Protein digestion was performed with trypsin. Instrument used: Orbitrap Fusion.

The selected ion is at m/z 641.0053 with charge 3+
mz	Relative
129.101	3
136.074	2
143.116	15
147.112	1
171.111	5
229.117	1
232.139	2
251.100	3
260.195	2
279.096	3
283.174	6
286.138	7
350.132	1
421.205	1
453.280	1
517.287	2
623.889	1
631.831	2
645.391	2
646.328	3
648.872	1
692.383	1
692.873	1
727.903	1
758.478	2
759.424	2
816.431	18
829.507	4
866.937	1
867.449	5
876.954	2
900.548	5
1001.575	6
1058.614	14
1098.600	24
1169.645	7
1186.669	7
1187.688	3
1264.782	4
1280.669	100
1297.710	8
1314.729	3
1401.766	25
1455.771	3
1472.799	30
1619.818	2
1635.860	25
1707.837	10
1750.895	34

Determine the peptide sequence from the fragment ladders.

The precursor has m/z 641.0053 and charge 3+, which gives a neutral mass of 1919.994 Da.

Start at 19.018 (water plus a proton) and follow the y series from the C-terminus:
y1 147.112: +128.094 = K
y2 260.195: +113.083 = L/I
y ion 645.391: +385.196 = an open gap
y ion 758.478: +113.087 = L/I
y ion 829.507: +71.029 = A
y ion 900.548: +71.041 = A
y ion 1058.614: +158.066 = possibly A + S, or G + T
y ion 1186.669: +128.055 = Q
y ion 1314.729: +128.060 = Q
y ion 1401.766: +87.037 = S
y ion 1472.799: +71.033 = A
y ion 1635.860: +163.061 = Y
y ion 1750.895: +115.035 = D
Remainder from the last y ion to MH+: 170.11 = possibly A + V, or G + L/I

The b series goes from the N-terminus, and its starting value is a proton (1.007):
b2 171.111: +170.104 = possibly A + V, or G + L/I
b3 286.138: +115.027 = D

From these steps alone: {170.104}DYASQQ{158.066}AAL{385.196}LK. L is written for L/I.

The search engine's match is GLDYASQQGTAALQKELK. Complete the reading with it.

The gap of 170.104 is GL, calculated 170.106.
The gap of 158.066 is GT, calculated 158.069.
The gap of 385.196 is QKE, calculated 385.196.
Whole peptide: calculated 1919.995 Da, measured 1919.994.

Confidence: very high
Peak labels: 129.10 -> y1-H2O, 136.07 -> immonium Y, 143.12 -> a2, 147.11 -> y1, 171.11 -> b2, 229.12 -> internal LD, 251.10 -> internal DY-CO, 260.20 -> y2, 279.10 -> internal DY, 286.14 -> b3, 350.13 -> internal DYA, 645.39 -> y5, 648.87 -> y12-H2O^2+, 692.38 -> y13-H2O^2+, 692.87 -> y13-NH3^2+, 727.90 -> y14-H2O^2+, 758.48 -> y6, 829.51 -> y7, 866.94 -> y16-H2O^2+, 900.55 -> y8, 1058.61 -> y10, 1169.65 -> y11-NH3, 1186.67 -> y11, 1297.71 -> y12-NH3, 1314.73 -> y12, 1401.77 -> y13, 1455.77 -> y14-NH3, 1472.80 -> y14, 1635.86 -> y15, 1750.90 -> y16